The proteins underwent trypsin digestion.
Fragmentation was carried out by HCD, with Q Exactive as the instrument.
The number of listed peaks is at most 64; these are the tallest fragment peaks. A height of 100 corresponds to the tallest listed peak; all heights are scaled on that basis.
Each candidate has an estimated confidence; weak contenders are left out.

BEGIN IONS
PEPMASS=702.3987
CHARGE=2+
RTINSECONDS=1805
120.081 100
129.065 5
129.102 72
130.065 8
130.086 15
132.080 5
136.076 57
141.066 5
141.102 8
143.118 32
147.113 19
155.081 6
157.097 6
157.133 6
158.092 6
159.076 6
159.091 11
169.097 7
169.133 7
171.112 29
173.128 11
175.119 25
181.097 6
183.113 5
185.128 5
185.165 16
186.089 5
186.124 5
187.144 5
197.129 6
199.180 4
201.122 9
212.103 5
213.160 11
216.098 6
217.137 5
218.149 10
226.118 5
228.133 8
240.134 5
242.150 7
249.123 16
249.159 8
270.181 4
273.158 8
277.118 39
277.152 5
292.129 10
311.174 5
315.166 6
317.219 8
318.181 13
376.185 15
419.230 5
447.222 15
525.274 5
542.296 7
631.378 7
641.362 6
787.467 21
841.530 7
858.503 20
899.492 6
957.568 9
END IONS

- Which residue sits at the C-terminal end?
  Lysine [K].

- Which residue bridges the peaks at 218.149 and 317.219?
  Gap 99.070: valine (V), residue mass 99.068.

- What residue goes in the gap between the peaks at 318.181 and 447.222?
  Delta = 129.041; match: glutamate (E) (residue mass 129.043).

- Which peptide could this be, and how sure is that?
  AVFEVAGVTNVVAK
Confidence: confident

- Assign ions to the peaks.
  immonium F: 120.081
y1-H2O: 129.102
a2: 143.118
b2: 171.112
y8: 787.467
y9: 858.503
y1: 147.113
int VFE: 376.185
y1-NH3: 130.086
b4: 447.222
b3: 318.181
y2: 218.149
y10: 957.568
y2-NH3: 201.122
int VAG: 228.133
y3: 317.219
y6: 631.378
int VTN: 315.166
a4: 419.230
int VVA: 270.181

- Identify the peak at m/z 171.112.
  The m/z 171.112 peak is b2, meaning the first 2 residues (AV), charge 1+.

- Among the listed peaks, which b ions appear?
  b2, b3 and b4.

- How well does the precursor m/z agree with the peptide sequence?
  Error +0.6 ppm vs. calculated m/z 702.3983.

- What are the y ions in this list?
  y1, y2, y3, y6, y8, y9 and y10.